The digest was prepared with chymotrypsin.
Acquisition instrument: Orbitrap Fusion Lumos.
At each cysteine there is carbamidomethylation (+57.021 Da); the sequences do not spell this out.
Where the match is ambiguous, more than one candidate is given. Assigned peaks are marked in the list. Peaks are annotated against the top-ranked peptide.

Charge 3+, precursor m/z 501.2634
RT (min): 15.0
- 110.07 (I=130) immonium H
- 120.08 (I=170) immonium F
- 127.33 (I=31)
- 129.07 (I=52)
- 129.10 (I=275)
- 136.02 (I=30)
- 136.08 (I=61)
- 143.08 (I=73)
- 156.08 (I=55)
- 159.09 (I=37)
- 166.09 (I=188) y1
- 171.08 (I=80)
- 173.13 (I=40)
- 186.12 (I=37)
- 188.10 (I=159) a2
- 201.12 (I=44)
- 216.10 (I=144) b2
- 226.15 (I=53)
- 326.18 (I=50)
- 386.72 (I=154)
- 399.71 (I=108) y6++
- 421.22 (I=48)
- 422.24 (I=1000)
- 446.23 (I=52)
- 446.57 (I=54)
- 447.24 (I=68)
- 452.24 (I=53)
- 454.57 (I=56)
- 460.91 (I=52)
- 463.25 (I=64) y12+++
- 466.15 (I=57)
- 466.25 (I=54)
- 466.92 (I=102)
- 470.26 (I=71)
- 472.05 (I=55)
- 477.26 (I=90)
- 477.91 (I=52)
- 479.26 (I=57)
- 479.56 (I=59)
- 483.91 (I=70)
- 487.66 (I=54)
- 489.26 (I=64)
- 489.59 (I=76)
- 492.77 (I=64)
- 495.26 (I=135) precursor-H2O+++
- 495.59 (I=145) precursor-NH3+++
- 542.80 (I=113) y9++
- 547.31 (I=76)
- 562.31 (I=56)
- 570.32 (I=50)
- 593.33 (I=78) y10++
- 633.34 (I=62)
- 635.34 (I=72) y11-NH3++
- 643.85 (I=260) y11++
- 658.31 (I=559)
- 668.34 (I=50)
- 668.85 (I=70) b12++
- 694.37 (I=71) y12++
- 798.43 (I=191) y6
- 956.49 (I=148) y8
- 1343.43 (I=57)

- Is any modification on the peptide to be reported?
  No.

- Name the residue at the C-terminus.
  Phenylalanine, written F.

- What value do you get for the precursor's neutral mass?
  Take the m/z, subtract 1.00728, multiply what remains by 3, and you get 1500.768 Da.

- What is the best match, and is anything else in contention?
    NTTTKGTPERLHF - high, 99%